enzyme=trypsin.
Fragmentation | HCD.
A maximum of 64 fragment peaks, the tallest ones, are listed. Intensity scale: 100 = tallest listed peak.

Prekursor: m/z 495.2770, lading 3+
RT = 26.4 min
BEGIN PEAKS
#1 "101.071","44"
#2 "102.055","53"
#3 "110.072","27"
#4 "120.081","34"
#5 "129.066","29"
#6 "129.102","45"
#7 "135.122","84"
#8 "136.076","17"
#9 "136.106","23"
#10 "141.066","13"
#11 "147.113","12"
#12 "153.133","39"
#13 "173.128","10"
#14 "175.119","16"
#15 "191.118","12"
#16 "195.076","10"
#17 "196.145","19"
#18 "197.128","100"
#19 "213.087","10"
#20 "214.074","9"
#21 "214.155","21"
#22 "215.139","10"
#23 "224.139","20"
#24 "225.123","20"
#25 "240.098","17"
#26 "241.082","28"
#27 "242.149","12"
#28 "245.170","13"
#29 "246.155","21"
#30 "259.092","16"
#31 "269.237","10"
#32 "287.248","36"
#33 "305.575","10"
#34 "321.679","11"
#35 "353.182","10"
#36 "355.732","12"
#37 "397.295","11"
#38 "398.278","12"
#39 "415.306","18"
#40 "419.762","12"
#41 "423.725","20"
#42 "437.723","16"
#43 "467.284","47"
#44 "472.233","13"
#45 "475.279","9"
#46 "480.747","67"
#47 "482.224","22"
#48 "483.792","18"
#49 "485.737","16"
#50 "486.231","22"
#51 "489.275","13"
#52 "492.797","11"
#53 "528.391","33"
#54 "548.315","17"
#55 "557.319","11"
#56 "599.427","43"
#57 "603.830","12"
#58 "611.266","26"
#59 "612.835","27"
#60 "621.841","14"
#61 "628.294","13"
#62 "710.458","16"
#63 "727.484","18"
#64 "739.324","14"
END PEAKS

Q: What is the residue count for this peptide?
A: Residue count: 12.

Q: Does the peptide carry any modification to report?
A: Yes. To report: a heavy SILAC label on K11 and a heavy SILAC label on K12.

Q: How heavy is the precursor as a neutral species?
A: Mass (neutral) 1482.809 Da, computed as (m/z − 1.00728) × 3.

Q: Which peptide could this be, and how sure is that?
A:
1. QLEEEQQALQK[+6.0201]K[+6.0201] [high, 99%]

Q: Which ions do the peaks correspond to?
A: {"153.133": "y1", "287.248": "y2", "415.306": "y3", "528.391": "y4", "599.427": "y5", "727.484": "y6", "492.797": "y8 2+", "557.319": "y9 2+", "621.841": "y10 2+", "242.149": "b2", "135.122": "y1-H2O", "136.106": "y1-NH3", "269.237": "y2-H2O", "397.295": "y3-H2O", "398.278": "y3-NH3", "710.458": "y6-NH3", "355.732": "y6-NH3 2+", "419.762": "y7-NH3 2+", "483.792": "y8-H2O 2+", "548.315": "y9-H2O 2+", "612.835": "y10-H2O 2+", "224.139": "b2-H2O", "225.123": "b2-NH3", "353.182": "b3-H2O", "482.224": "b4-H2O", "611.266": "b5-H2O", "739.324": "b6-H2O", "101.071": "a1", "214.155": "a2", "489.275": "prec-H2O 3+", "102.055": "immonium E"}